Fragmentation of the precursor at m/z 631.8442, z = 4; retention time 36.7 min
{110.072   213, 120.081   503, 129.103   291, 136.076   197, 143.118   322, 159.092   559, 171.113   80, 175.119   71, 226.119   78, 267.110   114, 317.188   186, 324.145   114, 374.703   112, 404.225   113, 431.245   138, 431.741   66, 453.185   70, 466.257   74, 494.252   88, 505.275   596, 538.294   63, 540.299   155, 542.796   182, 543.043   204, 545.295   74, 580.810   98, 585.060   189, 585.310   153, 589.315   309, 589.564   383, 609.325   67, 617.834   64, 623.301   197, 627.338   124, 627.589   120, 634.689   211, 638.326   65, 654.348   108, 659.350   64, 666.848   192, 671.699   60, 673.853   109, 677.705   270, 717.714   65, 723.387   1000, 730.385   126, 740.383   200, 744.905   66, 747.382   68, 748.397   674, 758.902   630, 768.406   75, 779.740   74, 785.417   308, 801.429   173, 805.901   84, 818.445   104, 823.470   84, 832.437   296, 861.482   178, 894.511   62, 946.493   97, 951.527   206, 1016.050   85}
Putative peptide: GLWHEPLRLDLDAFIDKTQTR
How sure: 99%
Also possible: none close
Theoretical neutral mass: 2523.3234 Da | Error: +9.6 ppm | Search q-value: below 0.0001 | Protein: Argininosuccinate synthase (argG, P61527) | Position in protein: 314-334 | Protein's organism: Methanococcus maripaludis | Order not shown by the fragments: G1-L2, P6-R8, L9-D10, L11-D12, Q19-T20
Annotated peaks: 723.387: b12^2+, 748.397: y6, 758.902: b13^2+, 505.275: y4, 159.092: imm W, 120.081: imm F, 589.564: y19^4+ isotope, 143.118: a2, 589.315: y19^4+, 785.417: y19^3+, 832.437: b14^2+, 677.705: y17^3+, 110.072: imm H, 634.689: y16^3+, 951.527: y16^2+, 543.043: y18^4+ isotope, 623.301: b5, 317.188: y5^2+, 542.796: y18^4+, 861.482: y7, 540.299: y9^2+, 431.245: y7^2+, 730.385: y6-H2O, 627.338: precursor-H2O^4+, 627.589: precursor-NH3^4+, 267.110: internal HE, 324.145: internal WH, 404.225: y3, 374.703: y6^2+, 654.348: y11^2+, 946.493: b16^2+, 494.252: b4, 1016.050: y17^2+, 171.113: b2, 768.406: y13^2+, 466.257: a4, 175.119: y1, 609.325: b10^2+

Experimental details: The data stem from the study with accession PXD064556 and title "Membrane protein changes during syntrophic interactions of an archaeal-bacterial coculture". Organisms in this study: Nitratidesulfovibrio vulgaris str. Hildenborough and Methanococcus maripaludis S2. The sample: material: whole cells; medium: CCMA medium, anaerobic, 37 °C; time: stationary phase. Enzyme used for proteolysis: trypsin. Peptides were fragmented with HCD and the spectra were recorded on Orbitrap Exploris 480.